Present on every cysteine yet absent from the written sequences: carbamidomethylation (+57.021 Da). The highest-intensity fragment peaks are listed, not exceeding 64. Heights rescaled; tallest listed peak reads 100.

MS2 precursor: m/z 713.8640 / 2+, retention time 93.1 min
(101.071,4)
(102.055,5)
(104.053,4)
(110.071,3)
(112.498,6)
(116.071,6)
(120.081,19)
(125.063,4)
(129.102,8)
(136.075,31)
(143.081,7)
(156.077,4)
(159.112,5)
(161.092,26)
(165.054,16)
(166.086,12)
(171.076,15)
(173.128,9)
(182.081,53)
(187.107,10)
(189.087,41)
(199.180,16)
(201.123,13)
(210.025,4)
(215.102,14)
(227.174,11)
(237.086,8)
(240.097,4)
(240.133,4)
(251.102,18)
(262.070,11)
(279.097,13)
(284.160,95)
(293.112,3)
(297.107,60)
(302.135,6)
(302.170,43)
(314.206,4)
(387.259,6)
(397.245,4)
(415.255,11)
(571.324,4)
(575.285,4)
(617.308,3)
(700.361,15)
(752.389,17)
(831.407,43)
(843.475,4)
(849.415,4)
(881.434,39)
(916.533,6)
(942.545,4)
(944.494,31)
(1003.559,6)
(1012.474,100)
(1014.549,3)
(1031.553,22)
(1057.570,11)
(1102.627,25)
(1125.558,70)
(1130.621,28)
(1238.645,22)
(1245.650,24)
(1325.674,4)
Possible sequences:
- TSLLMERLSVDY	0.99
Mods: none | Elemental formula: C62H103N15O21S | Mass error: -2.7 ppm | Bond coverage: 9 of 11 | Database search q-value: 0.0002
Peak labels:
imm(E) 102.055
imm(M) 104.053
imm(Y) 136.075
int(SV-CO) 159.112
a_2 161.092
b_2-H2O 171.076
int(SL-CO) 173.128
y_1 182.081
int(SV) 187.107
b_2 189.087
int(LL-CO) 199.180
int(SL) 201.123
int(VD) 215.102
int(LL) 227.174
y_2-H2O 279.097
b_3-H2O 284.160
y_2 297.107
int(SVD) 302.135
b_3 302.170
int(SLL) 314.206
a_4 387.259
b_4-H2O 397.245
b_4 415.255
y_6 752.389
y_7 881.434
a_9 1003.559
y_8 1012.474
b_9 1031.553
a_10 1102.627
y_9 1125.558
b_10 1130.621
y_10 1238.645
b_11 1245.650
y_11 1325.674

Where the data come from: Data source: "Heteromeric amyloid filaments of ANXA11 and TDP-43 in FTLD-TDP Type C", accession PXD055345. In terms of species, the sample is from Homo sapiens. Conditions of this sample: material: prefrontal cortex, sarkosyl-insoluble filament extract; clinical group: FTLD-TDP type C; extract: sarkosyl-insoluble, chymotrypsin digest; fraction: 1. Protein digestion was performed with chymotrypsin. Fragmentation: HCD; instrument: Q Exactive Plus.